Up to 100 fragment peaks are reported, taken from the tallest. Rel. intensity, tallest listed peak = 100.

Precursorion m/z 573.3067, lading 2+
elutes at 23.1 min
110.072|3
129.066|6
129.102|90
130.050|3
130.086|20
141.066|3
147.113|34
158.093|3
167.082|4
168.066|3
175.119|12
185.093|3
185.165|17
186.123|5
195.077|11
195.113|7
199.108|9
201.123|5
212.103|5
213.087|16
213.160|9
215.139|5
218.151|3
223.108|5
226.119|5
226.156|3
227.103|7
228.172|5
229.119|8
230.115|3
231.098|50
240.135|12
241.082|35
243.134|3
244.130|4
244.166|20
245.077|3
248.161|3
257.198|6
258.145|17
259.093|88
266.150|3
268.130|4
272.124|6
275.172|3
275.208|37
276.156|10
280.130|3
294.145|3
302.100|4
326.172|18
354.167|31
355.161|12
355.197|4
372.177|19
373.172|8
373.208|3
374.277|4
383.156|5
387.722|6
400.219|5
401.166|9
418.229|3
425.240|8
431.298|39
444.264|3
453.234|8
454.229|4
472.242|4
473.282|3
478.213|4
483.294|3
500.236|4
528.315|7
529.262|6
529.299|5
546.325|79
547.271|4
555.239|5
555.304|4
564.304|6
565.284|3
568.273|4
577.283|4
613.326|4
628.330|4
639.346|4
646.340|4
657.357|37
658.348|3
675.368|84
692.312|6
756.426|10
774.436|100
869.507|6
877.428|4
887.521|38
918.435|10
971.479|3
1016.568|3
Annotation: 147.113 y1 +K, 275.208 y2 +K, 374.277 y3 +V, 431.298 y4 +G, 546.325 y5 +N(+0.98), 675.368 y6 +E, 774.436 y7 +V, 387.722 y7 2+, 887.521 y8 +I, 444.264 y8 2+, 1016.568 y9 +E, 259.093 b2 +EE, 372.177 b3 +I, 129.102 y1-H2O, 130.086 y1-NH3, 257.198 y2-H2O, 529.299 y5-NH3, 657.357 y6-H2O, 658.348 y6-NH3, 756.426 y7-H2O, 869.507 y8-H2O, 241.082 b2-H2O, 354.167 b3-H2O, 453.234 b4-H2O, 231.098 a2, 564.304 precursor-H2O 2+, 185.165 internal IV-CO, 201.123 internal VE-CO, 213.160 internal IV, 215.139 internal EI-CO, 228.172 internal VK, 229.119 internal VE, 243.134 internal EI, 245.077 internal EN(+0.98), 272.124 internal N(+0.98)GV, 302.100 internal EN(+0.98)G, 400.219 internal N(+0.98)GVK, 401.166 internal VEN(+0.98)G
Best match: EEIVEN(+0.98)GVKK, very strong, 99%
Calculated mass: 1144.5976 Da
Mass error: +1.1 ppm
Species: Homo sapiens
Order taken from the database: none

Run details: Origin (species): Homo sapiens. Sample conditions: clinical group: histologically normal; time: adult; material: frontal cortex; extract: basic reversed-phase peptide fractionation; method: basic reversed-phase fractionation, LTQ Orbitrap Elite; fraction: 08. The proteins were cleaved with trypsin. Method used for fragmentation: HCD.